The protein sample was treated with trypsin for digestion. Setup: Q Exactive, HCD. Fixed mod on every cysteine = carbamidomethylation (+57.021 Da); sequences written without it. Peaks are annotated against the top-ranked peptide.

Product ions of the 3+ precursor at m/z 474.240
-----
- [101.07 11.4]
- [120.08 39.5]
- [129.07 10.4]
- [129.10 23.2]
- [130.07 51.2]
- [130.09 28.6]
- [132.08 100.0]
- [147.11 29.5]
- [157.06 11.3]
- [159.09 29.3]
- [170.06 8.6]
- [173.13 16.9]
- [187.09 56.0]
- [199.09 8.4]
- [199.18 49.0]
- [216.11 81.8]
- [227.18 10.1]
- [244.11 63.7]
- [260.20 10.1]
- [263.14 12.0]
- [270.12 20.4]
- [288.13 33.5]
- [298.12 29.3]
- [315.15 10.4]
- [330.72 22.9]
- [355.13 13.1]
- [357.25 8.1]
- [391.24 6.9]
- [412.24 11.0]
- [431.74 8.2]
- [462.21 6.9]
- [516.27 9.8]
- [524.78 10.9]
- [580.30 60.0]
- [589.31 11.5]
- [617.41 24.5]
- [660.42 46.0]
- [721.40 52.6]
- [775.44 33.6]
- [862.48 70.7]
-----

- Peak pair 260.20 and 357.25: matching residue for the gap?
  The step is 97.05; proline (P) has residue mass 97.05 and matches it.

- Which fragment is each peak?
  y1: 147.11
y2: 260.20
y3: 357.25
y5: 660.42
y5 2+: 330.72
y6: 775.44
y7: 862.48
y7 2+: 431.74
y8 2+: 524.78
y9 2+: 589.31
b2: 244.11
y1-H2O: 129.10
y1-NH3: 130.09
y8-NH3 2+: 516.27
y9-H2O 2+: 580.30
a2: 216.11
Imm-F: 120.08
Imm-W: 159.09

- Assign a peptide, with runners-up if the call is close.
  #1 GWEWSDFRPLK [0.99]